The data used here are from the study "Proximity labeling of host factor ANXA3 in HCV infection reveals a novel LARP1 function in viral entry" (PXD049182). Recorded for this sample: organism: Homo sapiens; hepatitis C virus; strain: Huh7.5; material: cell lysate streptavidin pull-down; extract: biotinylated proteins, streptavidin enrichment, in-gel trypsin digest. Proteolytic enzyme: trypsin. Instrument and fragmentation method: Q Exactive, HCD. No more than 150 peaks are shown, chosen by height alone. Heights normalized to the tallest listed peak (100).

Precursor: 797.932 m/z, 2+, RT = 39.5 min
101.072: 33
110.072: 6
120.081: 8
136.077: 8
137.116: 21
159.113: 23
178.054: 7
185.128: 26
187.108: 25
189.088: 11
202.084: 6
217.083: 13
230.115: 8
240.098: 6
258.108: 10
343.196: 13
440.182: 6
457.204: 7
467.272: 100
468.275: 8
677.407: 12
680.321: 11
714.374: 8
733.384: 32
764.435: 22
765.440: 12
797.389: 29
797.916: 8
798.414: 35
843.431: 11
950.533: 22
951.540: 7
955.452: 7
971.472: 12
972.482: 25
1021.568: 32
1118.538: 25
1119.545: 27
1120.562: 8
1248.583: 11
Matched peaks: 467.272 = y5, 677.407 = y7, 764.435 = y8, 950.533 = y10, 1021.568 = y11, 187.108 = b2, 137.116 = y1-H2O, 457.204 = b5-H2O, 159.113 = a2, 468.275 = y5 isotope, 765.440 = y8 isotope, 951.540 = y10 isotope
Top candidate: SVSSNVASVSPIPAGSK[Label:13C(6)15N(2)], fairly high
Chemical formula: C61[13C]6H115N17[15N]2O25
Monoisotopic mass: 1593.8453 Da
Intensity explained: 41%
Cleavages seen: 6 of 16
From protein: Cytoplasmic dynein 1 light intermediate chain 1 (DYNC1LI1, Q9Y6G9)
Residues: 412-428
Precursor neutral mass: 1593.849 Da
Stretches of unproven order: S1-V2, S3-V6, S8-V9, P11-I12, P13-K17